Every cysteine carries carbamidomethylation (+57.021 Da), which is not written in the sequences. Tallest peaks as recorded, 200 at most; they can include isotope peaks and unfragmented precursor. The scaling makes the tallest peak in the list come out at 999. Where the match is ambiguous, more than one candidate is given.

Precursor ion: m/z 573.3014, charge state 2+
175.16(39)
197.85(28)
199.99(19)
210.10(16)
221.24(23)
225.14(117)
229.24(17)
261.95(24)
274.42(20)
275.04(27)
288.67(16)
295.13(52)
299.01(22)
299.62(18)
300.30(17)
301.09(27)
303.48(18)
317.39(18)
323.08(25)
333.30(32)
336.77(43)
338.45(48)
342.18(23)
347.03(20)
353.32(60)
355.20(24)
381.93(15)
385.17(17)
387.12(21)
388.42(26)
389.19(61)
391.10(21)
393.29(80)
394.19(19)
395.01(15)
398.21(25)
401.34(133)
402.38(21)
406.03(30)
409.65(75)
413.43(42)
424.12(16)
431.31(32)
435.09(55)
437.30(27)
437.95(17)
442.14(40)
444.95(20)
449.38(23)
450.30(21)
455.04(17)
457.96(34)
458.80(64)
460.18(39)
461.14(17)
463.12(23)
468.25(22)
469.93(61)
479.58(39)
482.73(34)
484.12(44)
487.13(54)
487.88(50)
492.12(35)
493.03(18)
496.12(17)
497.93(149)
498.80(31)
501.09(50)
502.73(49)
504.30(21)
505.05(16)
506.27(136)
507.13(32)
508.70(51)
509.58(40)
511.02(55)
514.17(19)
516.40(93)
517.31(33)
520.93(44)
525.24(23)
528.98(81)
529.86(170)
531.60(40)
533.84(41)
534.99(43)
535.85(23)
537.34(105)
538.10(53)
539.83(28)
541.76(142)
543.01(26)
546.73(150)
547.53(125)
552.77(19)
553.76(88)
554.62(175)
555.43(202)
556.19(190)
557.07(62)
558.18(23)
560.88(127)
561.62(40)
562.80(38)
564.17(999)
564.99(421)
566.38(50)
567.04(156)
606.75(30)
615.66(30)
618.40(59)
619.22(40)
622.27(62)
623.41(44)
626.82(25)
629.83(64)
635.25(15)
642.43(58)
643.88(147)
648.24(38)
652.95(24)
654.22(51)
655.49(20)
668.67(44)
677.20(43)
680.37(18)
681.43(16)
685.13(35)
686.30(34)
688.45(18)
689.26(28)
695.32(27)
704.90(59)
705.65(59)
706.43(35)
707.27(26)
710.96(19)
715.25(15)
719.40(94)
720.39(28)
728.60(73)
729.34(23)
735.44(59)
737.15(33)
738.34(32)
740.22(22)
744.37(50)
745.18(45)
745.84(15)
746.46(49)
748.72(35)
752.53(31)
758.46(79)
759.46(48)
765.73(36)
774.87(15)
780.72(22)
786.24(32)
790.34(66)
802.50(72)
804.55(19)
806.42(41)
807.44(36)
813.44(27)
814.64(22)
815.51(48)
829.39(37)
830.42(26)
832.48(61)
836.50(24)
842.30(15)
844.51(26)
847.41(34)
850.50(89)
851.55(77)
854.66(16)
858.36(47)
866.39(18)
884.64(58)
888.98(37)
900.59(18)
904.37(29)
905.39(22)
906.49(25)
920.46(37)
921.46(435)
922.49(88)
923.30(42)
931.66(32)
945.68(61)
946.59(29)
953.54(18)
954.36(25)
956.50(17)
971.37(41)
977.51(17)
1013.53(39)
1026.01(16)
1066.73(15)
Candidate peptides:
1. SHYELDLLR | confident
Backbone bonds with an ion: 7 of 8 | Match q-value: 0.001 | Protein: Xaa-Pro dipeptidase (KP509_33G031100, A0A8T2QQ57) | Protein positions: 183-191 | Precursor neutral mass: 1144.588 Da
Assigned peaks:
175.16	y1
225.14	b2
401.34	y3
402.38	y3+i
516.40	y4
529.86	y8²⁺
564.17	prec-H2O²⁺
758.46	y6
759.46	y6+i
858.36	b7
921.46	y7
922.49	y7+i

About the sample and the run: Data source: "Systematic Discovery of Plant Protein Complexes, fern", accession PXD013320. Species of origin: Ceratopteris richardii. Conditions of this sample: run type: fraction series; material: frond extract; extract: native extract, size exclusion chromatography. Enzyme used for proteolysis: trypsin. MS/MS acquired on Orbitrap Fusion. Low-resolution MS/MS; allow 0.5 m/z on fragment masses.